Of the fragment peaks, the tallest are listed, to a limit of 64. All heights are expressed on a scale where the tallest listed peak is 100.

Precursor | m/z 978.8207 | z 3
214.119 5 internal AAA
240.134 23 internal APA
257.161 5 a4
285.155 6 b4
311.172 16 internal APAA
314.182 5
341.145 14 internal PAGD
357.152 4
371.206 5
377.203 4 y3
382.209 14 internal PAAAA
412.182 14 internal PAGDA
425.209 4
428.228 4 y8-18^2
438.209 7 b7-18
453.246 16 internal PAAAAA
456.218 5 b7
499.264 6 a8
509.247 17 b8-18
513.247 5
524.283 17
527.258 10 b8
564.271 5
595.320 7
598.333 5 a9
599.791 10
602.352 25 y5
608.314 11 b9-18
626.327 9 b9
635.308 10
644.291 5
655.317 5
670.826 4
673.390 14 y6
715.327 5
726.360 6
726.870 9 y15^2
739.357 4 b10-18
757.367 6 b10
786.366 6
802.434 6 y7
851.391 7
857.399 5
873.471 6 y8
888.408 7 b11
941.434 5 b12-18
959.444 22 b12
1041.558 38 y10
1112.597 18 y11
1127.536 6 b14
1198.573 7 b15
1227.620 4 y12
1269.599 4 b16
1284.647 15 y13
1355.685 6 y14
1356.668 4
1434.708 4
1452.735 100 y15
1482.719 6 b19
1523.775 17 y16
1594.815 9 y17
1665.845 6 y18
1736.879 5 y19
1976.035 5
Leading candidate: GLGGGGGAVMMAPAAAAAAPAGDAPAAEAPKTEK (99%)
Formula: C124H204N36O42S2
Theoretical neutral mass: 2933.4375 Da
Error: +0.9 ppm
Source protein: Ribosomal protein l7/l12-like protein (LtaPh_1401400, A0A640KCL6)
Location: 72-105
Species: Leishmania tarentolae
Precursor neutral mass: 2933.440 Da

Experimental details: The study's record names Leishmania tarentolae and Trypanosoma cruzi cruzi. Enzyme used for proteolysis: trypsin. These spectra were measured on Q Exactive.